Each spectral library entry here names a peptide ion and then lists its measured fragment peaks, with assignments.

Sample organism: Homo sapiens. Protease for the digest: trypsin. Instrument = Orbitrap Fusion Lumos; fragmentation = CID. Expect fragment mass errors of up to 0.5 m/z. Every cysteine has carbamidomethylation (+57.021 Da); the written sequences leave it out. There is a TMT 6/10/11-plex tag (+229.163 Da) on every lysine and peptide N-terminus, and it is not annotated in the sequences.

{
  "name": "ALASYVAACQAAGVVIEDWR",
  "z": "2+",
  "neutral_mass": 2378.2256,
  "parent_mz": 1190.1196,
  "mz_values": [361.2,362.1,414.3,476.2,485.3,554.4,572.4,573.3,605.2,707.5,717.3,718.4,719.4,735.4,736.4,817.4,818.4,834.5,835.5,905.5,906.5,916.6,973.5,974.5,976.5,977.6,1044.5,1045.6,1046.7,1115.6,1116.7,1136.6,1137.7,1227.7,1243.7,1244.7,1264.7,1265.7,1335.7,1336.7,1403.8,1404.7,1406.8,1407.8,1463.8,1464.8,1474.8,1475.9,1545.8,1546.8,1547.9,1562.9,1563.8,1644.9,1646.0,1661.9,1663.0,1776.0,1807.9,1808.9,1894.9,1896.0,1905.0,1967.2],
  "intensity_values": [489,86,226,72,332,91,318,94,66,146,184,296,77,503,239,305,177,708,435,550,362,73,329,221,357,295,277,258,66,179,200,134,123,64,108,118,140,175,213,325,336,425,242,338,73,120,380,623,537,1000,120,252,456,241,508,155,334,128,77,206,67,326,99,241],
  "label": ["y(2)","y(2) isotope","b(2)","y(3)","b(3)","b(4)-H2O","b(4)","b(4) isotope","y(4)","a(5)","b(5)-H2O","y(5)","y(5) isotope","b(5)","b(5) isotope","y(6)","y(6) isotope","b(6)","b(6) isotope","b(7)","b(7) isotope","y(7)","y(8)","y(8) isotope","b(8)","","y(9)","","","y(10)","","b(9)","","","y(11)","","b(10)","","b(11)","","y(12)","","b(12)","","b(13)","","y(13)","","y(14)","","","b(14)","","y(15) or b(15)-NH3","","b(15)","","","y(16)","","y(17)","","",""]
}
Match probability: 0.99

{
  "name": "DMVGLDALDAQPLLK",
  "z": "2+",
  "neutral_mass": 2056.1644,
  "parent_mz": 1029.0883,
  "mz_values": [345.2,376.3,448.1,476.2,489.4,575.2,576.2,632.2,633.2,699.5,700.5,701.5,717.5,745.4,746.4,810.5,811.6,827.5,828.6,860.5,861.6,898.6,899.7,931.4,932.5,976.1,989.2,996.5,997.4,998.1,1006.9,1008.1,1011.9,1013.5,1014.8,1020.6,1044.5,1045.5,1126.7,1127.8,1159.6,1160.5,1161.6,1197.7,1198.9,1230.6,1231.8,1248.5,1312.8,1314.0,1358.6,1359.9,1483.0,1483.9,1485.1,1569.8,1582.9,1682.9,1714.0,1900.0,1901.0,1902.1,1903.0,1904.1],
  "intensity_values": [179,253,78,236,173,258,111,191,84,1000,527,68,76,244,101,81,73,60,87,824,622,609,648,266,162,65,72,56,135,65,64,160,94,174,218,120,90,153,89,154,561,637,148,360,694,118,184,59,138,257,306,782,126,336,56,122,104,181,117,71,107,62,73,79],
  "label": ["b(1)","y(1)","a(2)","b(2)","y(2)","b(3)","b(3) isotope","b(4)","b(4) isotope","y(4)","y(4) isotope","","a(5)","b(5)","b(5) isotope","y(5)-NH3","","y(5)","","b(6)","","y(6)","","b(7)","b(7) isotope","","","y(7)-NH3","","","","","","y(7)","","","b(8)","","y(8)","","b(9)","","","y(9)","","b(10)","","","y(10)","","b(11)","","y(12)","","","","","","","","","","",""]
}
Match probability: 0.99

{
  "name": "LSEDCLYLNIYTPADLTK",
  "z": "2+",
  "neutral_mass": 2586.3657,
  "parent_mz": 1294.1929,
  "mz_values": [477.3,559.3,590.4,591.4,674.3,675.4,705.4,834.4,835.3,856.5,873.6,874.6,919.5,930.6,947.5,948.7,974.6,975.6,1040.6,1041.9,1082.6,1110.5,1111.7,1137.7,1138.8,1145.9,1223.6,1224.6,1225.6,1250.7,1251.7,1272.7,1277.5,1337.7,1338.7,1339.9,1364.8,1365.8,1366.7,1450.8,1451.8,1453.0,1477.9,1478.9,1547.6,1548.3,1549.1,1613.8,1614.8,1615.9,1640.9,1641.9,1671.8,1696.8,1697.8,1698.8,1714.9,1715.9,1717.0,1755.0,1914.0,1915.0,1916.1,1999.0],
  "intensity_values": [108,68,489,143,429,170,122,195,96,62,1000,471,104,64,286,167,398,275,70,142,72,446,429,545,579,82,458,324,94,195,213,128,94,375,425,107,345,366,63,427,571,101,199,270,220,142,116,258,461,112,159,261,115,112,196,72,226,500,100,69,97,324,62,277],
  "label": ["y(2)","b(3)","y(3)","y(3) isotope","b(4)","b(4) isotope","y(4)","b(5)","b(5) isotope","y(6)-NH3","y(6)","y(6) isotope","a(6)","b(6)-NH3","b(6)","b(6) isotope","y(7)","y(7) isotope","","","a(7)","b(7)","","y(8)","","","b(8)","b(8) isotope","","y(9)","","","","b(9)","","","y(10)","y(10) isotope","","b(10)","","","y(11)","","","","","b(11)","","","y(12)","","","","b(12)-NH3","b(12)-NH3 isotope","b(12)","","","","y(14)","","",""]
}
Match probability: 0.99

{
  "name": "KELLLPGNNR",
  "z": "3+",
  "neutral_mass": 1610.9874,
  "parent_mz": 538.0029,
  "mz_values": [175.1,230.2,269.1,279.3,280.3,294.2,344.7,345.6,358.1,358.7,359.4,386.2,401.1,414.6,415.3,457.8,460.2,471.3,471.9,478.2,480.5,492.8,497.3,505.2,506.3,514.4,515.2,516.1,517.6,521.0,522.2,523.1,524.2,526.6,528.4,529.7,532.3,557.2,558.2,605.3,613.8,648.3,653.6,662.6,670.5,692.2,710.7,711.5,719.5,720.5,728.6,730.4,733.3,734.4,743.1,783.4,784.5,829.5,896.5,897.7,918.5,942.7,1025.6,1055.8],
  "intensity_values": [17,33,14,50,30,30,92,16,16,260,22,16,88,18,295,77,29,57,540,15,15,14,18,18,61,115,23,15,15,21,33,40,68,92,697,16,310,356,68,60,16,20,14,90,146,52,19,15,150,38,1000,19,16,16,16,108,20,14,62,15,15,33,22,46],
  "label": ["","","","y(5)++","","b(1)++","","","","b(2)++","","","","","b(3)++","","y(4)","","b(4)++","","","","","","","","","","","","","","","","b(5)++","","parent-H2O+++","y(5)","y(5) isotope","b(7)++","","","","b(8)++","y(6)","","","","b(9)++","","","","","","","y(7)","y(7) isotope","","y(8)","y(8) isotope","","b(4)","y(9)","b(5)"]
}
Match probability: 0.99

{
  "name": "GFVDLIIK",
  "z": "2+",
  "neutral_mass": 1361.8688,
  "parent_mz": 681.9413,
  "mz_values": [230.2,259.2,287.2,331.2,359.3,376.3,377.3,406.3,434.2,435.1,489.3,490.3,505.3,533.3,534.4,550.0,551.3,601.6,602.5,603.5,604.8,628.4,647.7,648.5,650.2,650.9,654.4,655.4,658.8,660.3,661.6,663.0,664.1,665.3,666.2,667.2,671.4,673.0,714.5,715.5,716.5,717.2,733.4,761.6,812.5,830.6,831.7,846.5,874.6,875.8,929.8,987.0,987.8,1005.7,1076.8,1133.8,1134.8,1187.7,1188.6,1204.8,1205.8,1206.8,1207.7,1208.9],
  "intensity_values": [101,18,55,12,13,321,27,78,183,12,339,35,52,159,20,23,17,12,208,37,16,50,65,1000,12,11,17,14,23,12,25,17,29,11,21,15,17,128,13,773,73,16,19,298,12,232,30,31,342,42,169,12,247,32,53,91,34,26,20,239,331,91,57,83],
  "label": ["","","b(1)","","","y(1)","y(1) isotope","a(2)","b(2)","b(2) isotope","y(2)","y(2) isotope","a(3)","b(3)","b(3) isotope","","","","y(3)","y(3) isotope","","","","b(4)","","","","","","","","","","","","","","parent-H2O++","","y(4)","y(4) isotope","","","b(5)","","y(5)","y(5) isotope","a(6)","b(6)","","y(6)","","b(7)","","y(7)","","","","","","","","",""]
}
Match probability: 0.99

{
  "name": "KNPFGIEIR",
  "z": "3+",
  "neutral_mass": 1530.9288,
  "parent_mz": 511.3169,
  "mz_values": [158.1,175.1,230.3,271.2,288.2,289.2,301.2,318.2,327.2,337.5,343.2,344.3,351.5,376.4,410.5,424.4,432.3,459.8,464.7,473.4,474.2,480.2,491.2,492.3,493.7,502.7,505.6,544.6,558.4,559.1,562.4,587.4,588.4,590.4,591.4,609.1,614.2,623.2,643.7,652.3,661.4,662.4,679.3,680.3,688.3,689.2,689.9,701.5,704.3,705.3,721.3,722.4,734.4,792.5,793.4,819.5,820.4,847.4,848.6,864.4,865.5,866.5,867.5,868.5],
  "intensity_values": [22,94,78,23,257,49,32,54,25,25,23,57,68,21,34,22,21,38,28,39,22,71,61,34,43,227,110,63,59,56,23,27,23,71,50,89,23,1000,20,26,207,132,44,76,177,73,128,21,33,39,35,35,33,32,34,21,22,83,91,111,194,55,74,54],
  "label": ["","y(1)","","","y(2)","","","","","","","","","","","","","","","","","","","","","","parent-H2O+++","","","","","","","","","","","b(7)++","","","","","","","","","","b(2)","","","","","y(6)","","","","","","","","","","",""]
}
Match probability: 0.98